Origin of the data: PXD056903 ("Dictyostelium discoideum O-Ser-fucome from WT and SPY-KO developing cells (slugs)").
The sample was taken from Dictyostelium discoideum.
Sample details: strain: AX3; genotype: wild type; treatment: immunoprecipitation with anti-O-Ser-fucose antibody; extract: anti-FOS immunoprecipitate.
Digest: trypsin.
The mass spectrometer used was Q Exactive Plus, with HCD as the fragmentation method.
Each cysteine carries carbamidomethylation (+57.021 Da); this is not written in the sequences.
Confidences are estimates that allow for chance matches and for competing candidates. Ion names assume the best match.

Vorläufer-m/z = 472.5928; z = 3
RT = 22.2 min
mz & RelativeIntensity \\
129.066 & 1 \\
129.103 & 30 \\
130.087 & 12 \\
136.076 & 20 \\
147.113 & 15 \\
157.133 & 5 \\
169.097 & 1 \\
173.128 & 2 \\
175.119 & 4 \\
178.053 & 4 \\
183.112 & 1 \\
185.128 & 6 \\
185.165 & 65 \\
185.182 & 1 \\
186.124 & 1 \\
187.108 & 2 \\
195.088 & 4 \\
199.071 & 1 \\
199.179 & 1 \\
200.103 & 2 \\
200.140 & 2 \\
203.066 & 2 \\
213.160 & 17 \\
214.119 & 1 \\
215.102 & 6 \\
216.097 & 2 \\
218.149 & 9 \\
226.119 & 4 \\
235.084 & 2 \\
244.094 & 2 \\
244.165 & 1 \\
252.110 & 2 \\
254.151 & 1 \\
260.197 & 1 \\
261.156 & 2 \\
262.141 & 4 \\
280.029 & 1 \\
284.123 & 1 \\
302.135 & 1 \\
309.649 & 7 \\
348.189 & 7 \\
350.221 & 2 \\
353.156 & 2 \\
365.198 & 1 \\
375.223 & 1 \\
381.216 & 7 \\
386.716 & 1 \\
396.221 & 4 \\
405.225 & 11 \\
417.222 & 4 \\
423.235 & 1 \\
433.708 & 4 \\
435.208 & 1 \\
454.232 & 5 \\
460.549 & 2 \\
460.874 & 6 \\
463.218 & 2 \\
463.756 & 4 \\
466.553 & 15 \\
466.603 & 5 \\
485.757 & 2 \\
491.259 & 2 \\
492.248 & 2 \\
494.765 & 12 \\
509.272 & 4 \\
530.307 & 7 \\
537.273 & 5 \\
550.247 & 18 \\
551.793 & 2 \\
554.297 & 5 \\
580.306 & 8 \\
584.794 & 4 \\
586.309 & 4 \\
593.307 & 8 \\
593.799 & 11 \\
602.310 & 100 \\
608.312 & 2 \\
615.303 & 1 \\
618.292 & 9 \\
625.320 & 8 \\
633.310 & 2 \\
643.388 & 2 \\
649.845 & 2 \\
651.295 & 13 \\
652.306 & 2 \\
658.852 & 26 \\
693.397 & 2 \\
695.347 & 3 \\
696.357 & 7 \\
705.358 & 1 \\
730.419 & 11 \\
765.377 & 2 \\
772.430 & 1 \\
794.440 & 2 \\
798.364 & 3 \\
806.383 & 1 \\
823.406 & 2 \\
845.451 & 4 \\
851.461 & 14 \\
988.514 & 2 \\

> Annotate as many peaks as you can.
147.113 = y1; 218.149 = y2; 381.216 = y3; 509.272 = y4; 580.306 = y5; 693.397 = y6; 794.440 = y7; 851.461 = y8; 988.514 = y9; 494.765 = y9²⁺; 551.793 = y10²⁺; 602.310 = y11²⁺; 658.852 = y12²⁺; 213.160 = b2; 129.103 = y1-H2O; 130.087 = y1-NH3; 200.140 = y2-H2O; 491.259 = y4-H2O; 492.248 = y4-NH3; 485.757 = y9-H2O²⁺; 593.307 = y11-H2O²⁺; 593.799 = y11-NH3²⁺; 649.845 = y12-H2O²⁺; 705.358 = b7-H2O; 185.165 = a2; 157.133 = int. LA-CO; 185.128 = int. LA; 195.088 = int. HG; 200.103 = int. AQ; 216.097 = int. TN; 252.110 = int. NH; 353.156 = int. TNH; 136.076 = immonium Y

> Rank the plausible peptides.
VITNHGTLAQYAK (99%)
Likely co-fragmented peptide: KLDNM(+15.99)FTSDSNK, 3+, precursor 472.55. Ions: 261.156 = y2; 348.189 = y3; 463.218 = y4; 550.247 = y5; 618.292 = b5; 651.295 = y6; 798.364 = y7